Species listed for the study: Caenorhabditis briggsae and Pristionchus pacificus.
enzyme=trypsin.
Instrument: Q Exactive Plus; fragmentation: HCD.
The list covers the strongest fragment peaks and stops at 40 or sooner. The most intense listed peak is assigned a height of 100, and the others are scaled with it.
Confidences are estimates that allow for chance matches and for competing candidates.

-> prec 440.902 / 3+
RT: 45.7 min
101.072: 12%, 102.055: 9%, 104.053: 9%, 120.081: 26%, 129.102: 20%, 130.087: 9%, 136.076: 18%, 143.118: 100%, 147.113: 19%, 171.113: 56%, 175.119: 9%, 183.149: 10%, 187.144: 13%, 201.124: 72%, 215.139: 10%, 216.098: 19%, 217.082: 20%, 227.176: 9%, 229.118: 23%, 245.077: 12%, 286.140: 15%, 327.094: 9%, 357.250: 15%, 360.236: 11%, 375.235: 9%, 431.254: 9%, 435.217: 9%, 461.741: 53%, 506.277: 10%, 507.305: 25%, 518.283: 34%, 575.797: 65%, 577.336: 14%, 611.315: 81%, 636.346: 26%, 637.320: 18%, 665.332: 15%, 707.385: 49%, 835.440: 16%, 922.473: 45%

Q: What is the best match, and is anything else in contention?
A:
1. VADISQAEFGRK (almost certain, 99%)

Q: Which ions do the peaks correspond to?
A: 143.12 a2, 611.32 y11^2+, 201.12 int. IS, 575.80 y10^2+, 171.11 b2, 461.74 y8^2+, 707.39 y6, 922.47 y8, 518.28 y9^2+, 120.08 imm. F, 636.35 y5, 507.31 y4, 229.12 int. DI, 129.10 y1-H2O, 216.10 int. SQ, 147.11 y1, 835.44 y7, 286.14 b3, 101.07 imm. Q, 360.24 y3, 130.09 y1-NH3, 102.06 imm. E

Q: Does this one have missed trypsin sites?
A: The chain stayed uncut after R11, which makes 1.

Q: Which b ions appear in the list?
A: b2 and b3.